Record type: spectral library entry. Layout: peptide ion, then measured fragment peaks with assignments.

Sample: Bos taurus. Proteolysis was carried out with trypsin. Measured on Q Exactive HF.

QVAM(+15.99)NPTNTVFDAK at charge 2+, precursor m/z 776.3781
115.227 23
129.102 54 y(1)-H2O
130.086 20 y(1)-NH3
136.076 32
147.113 26 y(1)
183.113 25
200.139 97 a(2)
211.671 23
218.149 62 y(2)
228.136 31 b(2)
262.085 30 internal-M(+15.99)N
282.146 29 b(3)-NH3
299.169 26 b(3)
303.562 45
333.174 28 y(3)
356.977 22
480.242 48 y(4)
514.842 23
612.066 24
767.361 73 prec-H2O++
767.876 55
992.497 100 y(9)
1106.541 55 y(10)
1324.598 38 y(12)
Chance of being right: 99%